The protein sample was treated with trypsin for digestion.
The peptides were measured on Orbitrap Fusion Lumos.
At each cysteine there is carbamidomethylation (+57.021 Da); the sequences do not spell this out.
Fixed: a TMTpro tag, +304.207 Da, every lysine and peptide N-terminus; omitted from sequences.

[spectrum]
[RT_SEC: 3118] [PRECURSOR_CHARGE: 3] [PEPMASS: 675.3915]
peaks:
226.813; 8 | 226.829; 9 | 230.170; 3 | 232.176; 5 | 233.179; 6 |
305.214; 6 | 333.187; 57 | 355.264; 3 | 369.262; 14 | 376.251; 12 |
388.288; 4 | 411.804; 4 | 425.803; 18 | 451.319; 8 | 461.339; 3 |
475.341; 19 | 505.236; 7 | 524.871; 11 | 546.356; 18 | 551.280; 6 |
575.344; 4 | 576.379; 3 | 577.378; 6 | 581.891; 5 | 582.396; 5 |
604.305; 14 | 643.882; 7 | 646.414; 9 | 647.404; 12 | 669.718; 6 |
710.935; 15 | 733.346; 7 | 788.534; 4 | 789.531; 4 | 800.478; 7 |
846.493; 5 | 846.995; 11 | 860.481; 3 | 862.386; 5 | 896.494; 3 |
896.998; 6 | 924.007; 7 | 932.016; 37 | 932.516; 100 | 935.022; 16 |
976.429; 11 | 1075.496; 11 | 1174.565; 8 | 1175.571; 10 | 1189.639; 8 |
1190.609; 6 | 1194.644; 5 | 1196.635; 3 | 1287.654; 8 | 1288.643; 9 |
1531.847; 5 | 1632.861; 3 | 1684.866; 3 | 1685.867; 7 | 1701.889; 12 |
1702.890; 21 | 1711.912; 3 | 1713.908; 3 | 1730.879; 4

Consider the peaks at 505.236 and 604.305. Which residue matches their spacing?
The gap equals 99.069 and corresponds to valine (V), which has a residue mass of 99.068.

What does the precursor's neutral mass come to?
2023.153 Da, calculated as (m/z − 1.00728) × 3.

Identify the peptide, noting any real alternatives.
KIVVNEEVGDTGR (very high)

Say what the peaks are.
cleaved tag 305.214
y3 333.187
b1^2+ 369.262
b2^2+ 425.803
b3^2+ 475.341
y5 505.236
b4^2+ 524.871
b5^2+ 581.891
b5^2+ M+1 582.396
y6 604.305
b6^2+ 646.414
parent-17^3+ 669.718
b7^2+ 710.935
y7 733.346
b10^2+ 846.493
y8 862.386
y9 976.429
y10 1075.496
y11 1174.565
y11 M+1 1175.571
y12 1287.654

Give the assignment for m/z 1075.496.
At m/z 1075.496 the ion is y10, which denotes the last 10 residues (VNEEVGDTGR), charge 1+.

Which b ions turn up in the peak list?
b1, b2, b3, b4, b5, b6, b7 and b10.